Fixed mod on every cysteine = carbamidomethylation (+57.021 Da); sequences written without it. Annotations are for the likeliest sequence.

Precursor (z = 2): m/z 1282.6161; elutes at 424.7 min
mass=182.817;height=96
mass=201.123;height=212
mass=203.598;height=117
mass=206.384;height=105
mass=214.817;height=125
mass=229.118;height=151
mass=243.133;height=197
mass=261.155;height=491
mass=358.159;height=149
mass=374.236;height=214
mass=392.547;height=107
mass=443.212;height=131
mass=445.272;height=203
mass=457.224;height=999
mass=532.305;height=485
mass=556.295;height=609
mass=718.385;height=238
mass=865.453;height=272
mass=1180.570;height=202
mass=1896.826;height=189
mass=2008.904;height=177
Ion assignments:
201.123 → internal DI-CO
229.118 → internal DI
243.133 → internal IE
261.155 → y3
358.159 → internal DIE
374.236 → y4
445.272 → y5
457.224 → b4
532.305 → y6
556.295 → b5
718.385 → y7
865.453 → y8
1180.570 → y10
2008.904 → y17
Call: VDIEVINEDDELEWFWSALGGK (strong)
Elemental formula: C117H170N26O39
Precursor mass error: +2.3 ppm
Intensity explained: 84%
Bond coverage: 9 of 21
Source protein: HP domain-containing protein (TRIADDRAFT_29447, B3S5C6)

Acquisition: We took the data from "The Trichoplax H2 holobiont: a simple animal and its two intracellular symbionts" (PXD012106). Source species: Trichoplax sp. H2. Experimental condition: material: whole animals. The protease used was trypsin. Spectra from Q Exactive, fragmentation method HCD.